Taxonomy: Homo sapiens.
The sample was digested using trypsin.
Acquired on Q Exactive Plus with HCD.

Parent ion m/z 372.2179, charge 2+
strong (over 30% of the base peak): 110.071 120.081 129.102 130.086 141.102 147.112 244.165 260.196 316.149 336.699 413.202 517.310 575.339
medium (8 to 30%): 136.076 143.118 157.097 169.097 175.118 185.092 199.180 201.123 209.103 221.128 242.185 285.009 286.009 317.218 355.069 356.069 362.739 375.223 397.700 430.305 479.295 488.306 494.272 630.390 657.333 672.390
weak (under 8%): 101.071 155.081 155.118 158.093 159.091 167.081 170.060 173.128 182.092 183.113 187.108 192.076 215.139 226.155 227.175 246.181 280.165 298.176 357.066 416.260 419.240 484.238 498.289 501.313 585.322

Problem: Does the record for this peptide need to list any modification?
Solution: None to report.

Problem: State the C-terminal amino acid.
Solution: Lysine (K).

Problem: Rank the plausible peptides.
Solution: APSLDIK
Confidence: confident, 99%
Alternative assignments: none close

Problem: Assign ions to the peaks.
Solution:
mz,ion
129.10,y(1)-H2O
130.09,y(1)-NH3
141.10,a(2)
147.11,y(1)
169.10,b(2)
242.19,y(2)-H2O
260.20,y(2)
280.17,internal PSL-H2O
298.18,internal PSL
316.15,internal SLD
336.70,y(6)^2+
375.22,y(3)
413.20,internal PSLD
484.24,b(5)
488.31,y(4)
575.34,y(5)
672.39,y(6)

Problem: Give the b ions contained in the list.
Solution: b2 and b5.

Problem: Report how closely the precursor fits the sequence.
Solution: The expected m/z is 372.2185, making the error -1.7 ppm.

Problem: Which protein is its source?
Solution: Neuroblast differentiation-associated protein AHNAK (AHNAK, Q09666), residues 3324 to 3330.